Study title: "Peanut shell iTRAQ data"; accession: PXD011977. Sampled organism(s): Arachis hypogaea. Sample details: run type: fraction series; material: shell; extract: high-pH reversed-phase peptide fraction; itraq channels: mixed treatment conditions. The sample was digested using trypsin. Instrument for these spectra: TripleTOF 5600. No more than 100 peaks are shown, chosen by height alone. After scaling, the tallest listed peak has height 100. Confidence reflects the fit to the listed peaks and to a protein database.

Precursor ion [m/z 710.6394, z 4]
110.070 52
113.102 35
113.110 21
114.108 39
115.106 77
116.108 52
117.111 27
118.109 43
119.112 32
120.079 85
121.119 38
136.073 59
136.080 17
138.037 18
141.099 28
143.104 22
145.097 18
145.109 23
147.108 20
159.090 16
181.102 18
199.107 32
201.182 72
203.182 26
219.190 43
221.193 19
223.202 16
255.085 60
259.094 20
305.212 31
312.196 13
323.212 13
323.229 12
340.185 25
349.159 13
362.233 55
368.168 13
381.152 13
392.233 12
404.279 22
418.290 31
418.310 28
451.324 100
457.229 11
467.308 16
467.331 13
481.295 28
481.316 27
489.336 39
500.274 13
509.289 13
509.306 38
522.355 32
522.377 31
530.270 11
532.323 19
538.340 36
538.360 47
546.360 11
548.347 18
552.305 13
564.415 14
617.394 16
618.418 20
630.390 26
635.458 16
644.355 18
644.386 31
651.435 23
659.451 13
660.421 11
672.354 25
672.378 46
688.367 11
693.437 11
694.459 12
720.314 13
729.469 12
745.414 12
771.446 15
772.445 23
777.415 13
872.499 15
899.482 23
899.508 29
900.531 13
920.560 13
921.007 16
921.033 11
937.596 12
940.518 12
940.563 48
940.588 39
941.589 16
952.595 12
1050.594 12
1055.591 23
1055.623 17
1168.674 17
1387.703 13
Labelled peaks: 451.324 y1 +K[iTRAQ8plex], 522.355 y2 +A, 952.595 y6, 362.233 b1 +[iTRAQ8plex]-G, 509.306 b2 +F, 672.354 b3 +Y, 771.446 b4 +V, 899.482 b5 +Q, 618.418 y3-NH3, 1050.594 y7-NH3, 481.316 a2, 136.073 imm(Y), 305.212 whole tag, 113.102 reporter, 113.110 reporter, 114.108 reporter, 115.106 reporter, 116.108 reporter, 117.111 reporter, 118.109 reporter, 119.112 reporter, 121.119 reporter
Proposed sequence: [iTRAQ8plex]-GFYVQPTVFSNVEDGM[Oxidation]LIAK[iTRAQ8plex] - 90%
Mods: an iTRAQ 8-plex tag on the N-terminus, oxidation on M16 and an iTRAQ 8-plex tag on K20
Chemical formula: C116[13C]14H203N29[15N]2O37S
Calculated mass: 2838.5087 Da
Mass error: +7.0 ppm
Neutral mass: 2838.528 Da
Order not shown by the fragments: P6-D14, G15-I18